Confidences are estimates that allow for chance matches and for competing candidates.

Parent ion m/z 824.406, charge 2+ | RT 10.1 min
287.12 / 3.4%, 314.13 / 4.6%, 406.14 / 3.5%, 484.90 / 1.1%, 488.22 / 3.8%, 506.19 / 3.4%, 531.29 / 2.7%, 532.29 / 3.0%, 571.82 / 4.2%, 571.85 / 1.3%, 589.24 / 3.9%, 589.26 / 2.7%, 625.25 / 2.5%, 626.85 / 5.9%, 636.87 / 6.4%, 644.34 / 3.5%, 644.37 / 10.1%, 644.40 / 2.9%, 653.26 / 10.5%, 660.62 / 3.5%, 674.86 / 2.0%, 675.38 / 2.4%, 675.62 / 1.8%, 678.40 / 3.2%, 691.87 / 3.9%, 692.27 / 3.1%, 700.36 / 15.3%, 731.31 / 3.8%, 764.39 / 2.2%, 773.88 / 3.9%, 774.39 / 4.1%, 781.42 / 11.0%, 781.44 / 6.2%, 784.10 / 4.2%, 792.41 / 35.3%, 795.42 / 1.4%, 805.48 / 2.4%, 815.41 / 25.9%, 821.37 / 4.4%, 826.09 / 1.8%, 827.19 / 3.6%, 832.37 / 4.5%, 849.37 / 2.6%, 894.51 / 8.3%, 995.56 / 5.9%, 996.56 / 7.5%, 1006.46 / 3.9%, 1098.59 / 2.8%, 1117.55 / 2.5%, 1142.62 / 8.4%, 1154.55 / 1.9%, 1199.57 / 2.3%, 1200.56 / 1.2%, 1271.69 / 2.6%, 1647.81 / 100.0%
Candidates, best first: {"TM[Oxidation]EQFTIHITASPR": "very high"}
Modified residues: oxidation on M2
Formula: C71H114N20O23S
Calculated mass: 1646.8086 Da
Explained intensity: 71%
Bonds covered: 8 of 13
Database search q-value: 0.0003
Residues the ladder does not order: E3-Q4, T10-R14
Annotation: 1647.81 is p, 792.41 is p-CH4SO^2, 815.41 is p-H2O^2, 700.36 is y12^2, 781.42 is y7, 653.26 is b5, 644.37 is y6, 1142.62 is y10, 894.51 is y8, 626.85 is y11-H2O^2, 995.56 is y9, 314.13 is b3-CH4SO, 571.82 is y10^2, 773.88 is y13^2, 691.87 is y12-NH3^2, 506.19 is b4, 589.26 is b5-CH4SO, 531.29 is y5, 849.37 is b7-H2O, 1117.55 is b9, 764.39 is y7-NH3, 1200.56 is b10-H2O

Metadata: Proteins were proteolysed with trypsin.